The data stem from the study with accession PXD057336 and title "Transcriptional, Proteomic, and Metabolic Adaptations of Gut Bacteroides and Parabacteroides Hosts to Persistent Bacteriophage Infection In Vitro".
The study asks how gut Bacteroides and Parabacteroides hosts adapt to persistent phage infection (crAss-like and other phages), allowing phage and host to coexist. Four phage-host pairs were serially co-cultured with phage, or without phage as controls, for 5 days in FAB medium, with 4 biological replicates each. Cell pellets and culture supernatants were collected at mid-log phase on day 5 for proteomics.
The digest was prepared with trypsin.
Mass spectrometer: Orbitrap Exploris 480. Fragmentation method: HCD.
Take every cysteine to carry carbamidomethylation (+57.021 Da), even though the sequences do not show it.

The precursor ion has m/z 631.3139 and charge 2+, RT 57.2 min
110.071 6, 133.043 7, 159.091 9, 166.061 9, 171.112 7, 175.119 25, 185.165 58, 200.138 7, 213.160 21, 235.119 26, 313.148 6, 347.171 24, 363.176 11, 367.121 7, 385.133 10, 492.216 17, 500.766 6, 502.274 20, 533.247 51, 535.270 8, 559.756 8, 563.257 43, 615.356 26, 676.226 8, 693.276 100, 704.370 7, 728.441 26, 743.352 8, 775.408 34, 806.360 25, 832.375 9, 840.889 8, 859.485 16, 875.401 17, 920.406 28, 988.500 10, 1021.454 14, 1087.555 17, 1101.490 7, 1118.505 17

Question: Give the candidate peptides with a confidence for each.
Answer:
#1 EGSEMLINNVR (0.99)

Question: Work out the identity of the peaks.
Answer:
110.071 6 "?", 133.043 7 "?", 159.091 9 "?", 166.061 9 "?", 171.112 7 "?", 175.119 25 "y1", 185.165 58 "?", 200.138 7 "?", 213.160 21 "?", 235.119 26 "?", 313.148 6 "?", 347.171 24 "?", 363.176 11 "?", 367.121 7 "?", 385.133 10 "b4-H2O", 492.216 17 "?", 500.766 6 "?", 502.274 20 "y4", 533.247 51 "?", 535.270 8 "?", 559.756 8 "?", 563.257 43 "?", 615.356 26 "y5", 676.226 8 "?", 693.276 100 "?", 704.370 7 "?", 728.441 26 "y6", 743.352 8 "?", 775.408 34 "?", 806.360 25 "?", 832.375 9 "?", 840.889 8 "?", 859.485 16 "y7", 875.401 17 "?", 920.406 28 "?", 988.500 10 "?", 1021.454 14 "?", 1087.555 17 "?", 1101.490 7 "?", 1118.505 17 "?"
Looks chimeric with: LVPHQEAPTNICWGDR [z=3] - b2 213.160, y4 533.247, y5 693.276, b6 704.370, b7 775.408, y6 806.360, y7 920.406, y8 1021.454, b10 1087.555, y9 1118.505